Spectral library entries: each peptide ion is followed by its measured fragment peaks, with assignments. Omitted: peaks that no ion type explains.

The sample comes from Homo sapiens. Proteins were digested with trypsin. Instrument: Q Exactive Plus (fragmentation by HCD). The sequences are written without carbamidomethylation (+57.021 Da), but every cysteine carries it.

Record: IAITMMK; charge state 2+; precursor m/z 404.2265
129.103/235 y_1-H2O+, 130.086/237 y_1-NH3+, 147.113/351 y_1+, 157.133/950 a_2+, 185.129/415 b_2+,
278.153/349 y_2+, 409.193/422 y_3+, 510.243/490 y_4+, 623.326/1000 y_5+, 694.365/900 y_6+
P(correct): 0.99

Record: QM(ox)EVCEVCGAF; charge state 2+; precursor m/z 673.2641
120.081/788 imm. F, 133.043/504 imm. C(cam), 166.086/933 y_1+, 289.096/625 CGA internal, 487.187/285 b_4-NH3+,
504.212/316 b_4+, 664.245/243 b_5+, 793.285/1000 b_6+, 892.352/328 b_7+
P(correct): 0.99

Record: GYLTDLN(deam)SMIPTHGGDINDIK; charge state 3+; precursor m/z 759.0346
110.071/99 imm. H, 129.103/112 y_1-H2O+, 130.086/77 y_1-NH3+, 136.076/388 imm. Y, 147.113/213 y_1+,
193.097/497 a_2+, 201.123/162 DL-CO internal, 215.138/92 LT internal, 221.092/565 b_2+, 229.119/105 DL internal,
260.197/205 y_2+, 316.094/106 N(deam)SM-H2O internal, 330.166/171 LTD internal, 334.109/146 N(deam)SM internal, 334.177/241 b_3+,
435.223/144 b_4+, 583.795/522 y_11++, 640.334/183 y_12++, 749.372/195 y_14++, 806.888/499 y_15++,
831.420/197 y_8+, 863.426/287 y_16++, 920.943/241 y_17++, 968.474/111 y_9+, 1166.580/1000 y_11+
P(correct): 0.99